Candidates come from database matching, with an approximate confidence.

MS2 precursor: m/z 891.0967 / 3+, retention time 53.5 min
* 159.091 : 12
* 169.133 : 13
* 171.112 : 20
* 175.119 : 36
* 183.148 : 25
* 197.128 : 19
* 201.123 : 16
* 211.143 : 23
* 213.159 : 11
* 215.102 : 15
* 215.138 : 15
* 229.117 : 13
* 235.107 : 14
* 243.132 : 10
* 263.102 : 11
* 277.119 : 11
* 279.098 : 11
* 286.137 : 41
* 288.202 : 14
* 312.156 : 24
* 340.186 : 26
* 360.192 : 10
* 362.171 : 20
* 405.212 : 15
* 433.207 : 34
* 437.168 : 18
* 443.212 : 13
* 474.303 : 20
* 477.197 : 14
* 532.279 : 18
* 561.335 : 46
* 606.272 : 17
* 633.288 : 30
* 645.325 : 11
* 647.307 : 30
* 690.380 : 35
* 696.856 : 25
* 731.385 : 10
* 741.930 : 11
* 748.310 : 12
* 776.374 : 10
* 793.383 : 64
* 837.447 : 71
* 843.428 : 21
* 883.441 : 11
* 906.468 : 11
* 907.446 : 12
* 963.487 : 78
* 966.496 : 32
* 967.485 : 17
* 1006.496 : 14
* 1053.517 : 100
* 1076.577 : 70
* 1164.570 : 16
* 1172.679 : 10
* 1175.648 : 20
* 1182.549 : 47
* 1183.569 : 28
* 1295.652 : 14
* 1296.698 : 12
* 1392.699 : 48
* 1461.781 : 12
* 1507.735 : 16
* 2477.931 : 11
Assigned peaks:
y1 +R	175.119
y2 +L	288.202
y4 +SV	474.303
y5 +S	561.335
y6 +E	690.380
y7 +F	837.447
y8 +E	966.496
y9 +S	1053.517
y10 +E	1182.549
y11 +L	1295.652
y12 +P	1392.699
y12++	696.856
y13 +D	1507.735
b2 +AV	171.112
b3 +D	286.137
b4 +F	433.207
b5 +V	532.279
b6 +D	647.307
b8 +PV	843.428
b9 +Y	1006.496
b11 +SA	1164.570
a4	405.212
internal-PV-CO	169.133
internal-PL-CO	183.148
internal-PV	197.128
internal-PL	211.143
internal-VL	213.159
internal-LE-CO	215.138
internal-DF-CO	235.107
internal-LE	243.132
internal-DF	263.102
internal-EF	277.119
internal-VDP	312.156
internal-PLE	340.186
internal-PVY	360.192
internal-VDF	362.171
internal-YSAD	437.168
internal-DFVD	477.197
internal-PVYSAD	633.288
Peptide: AVDFVDPVYSADPLESEFESSVLR, near certain
Mods: none; Formula: C120H179N27O42; Precursor neutral mass: 2670.268 Da
Probable co-eluting peptide: VDLDYVLGIGGFDLER/2 at m/z 890.96, with b2 215.102, b4 443.212, y7 793.383, y8 906.468, y9 963.487, y10 1076.577, y11 1175.648

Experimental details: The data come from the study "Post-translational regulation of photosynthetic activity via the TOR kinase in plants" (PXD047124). Sample from Nicotiana benthamiana. The protease used was trypsin. The peptide ions were fragmented by HCD; the mass spectrometer was Q Exactive.